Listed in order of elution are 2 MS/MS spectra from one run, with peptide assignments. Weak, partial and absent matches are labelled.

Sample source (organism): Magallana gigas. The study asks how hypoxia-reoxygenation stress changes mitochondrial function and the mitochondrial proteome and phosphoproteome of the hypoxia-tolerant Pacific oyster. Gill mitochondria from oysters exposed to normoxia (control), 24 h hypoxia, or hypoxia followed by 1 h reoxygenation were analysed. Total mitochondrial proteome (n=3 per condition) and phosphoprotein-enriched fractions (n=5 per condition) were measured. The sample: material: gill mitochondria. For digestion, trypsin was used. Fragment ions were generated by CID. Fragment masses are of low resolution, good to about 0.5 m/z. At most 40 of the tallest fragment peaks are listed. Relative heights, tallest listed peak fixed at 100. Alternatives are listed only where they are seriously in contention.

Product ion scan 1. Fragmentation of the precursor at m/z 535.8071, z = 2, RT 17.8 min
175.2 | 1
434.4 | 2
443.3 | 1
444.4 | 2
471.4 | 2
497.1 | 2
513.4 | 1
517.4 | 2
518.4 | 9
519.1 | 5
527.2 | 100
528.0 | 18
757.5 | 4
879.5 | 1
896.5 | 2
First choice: unassigned

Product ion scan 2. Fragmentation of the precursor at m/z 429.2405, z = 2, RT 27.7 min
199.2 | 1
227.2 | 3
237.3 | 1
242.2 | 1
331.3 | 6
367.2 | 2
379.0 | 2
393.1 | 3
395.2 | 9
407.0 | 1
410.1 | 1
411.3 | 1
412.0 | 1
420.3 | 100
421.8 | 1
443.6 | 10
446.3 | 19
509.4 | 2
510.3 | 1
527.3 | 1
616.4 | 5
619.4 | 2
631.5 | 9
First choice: QIGLDPSK
Posterior probability: 65%
Next best: anything else (35%)
Peak annotations:
199.2 | 1 ?
227.2 | 3 ?
237.3 | 1 ?
242.2 | 1 ?
331.3 | 6 y3
367.2 | 2 ?
379.0 | 2 ?
393.1 | 3 ?
395.2 | 9 b4-NH3
407.0 | 1 ?
410.1 | 1 ?
411.3 | 1 ?
412.0 | 1 ?
420.3 | 100 p-H2O^2+
421.8 | 1 ?
443.6 | 10 ?
446.3 | 19 y4
509.4 | 2 b5-H2O
510.3 | 1 ?
527.3 | 1 b5
616.4 | 5 y6
619.4 | 2 ?
631.5 | 9 ?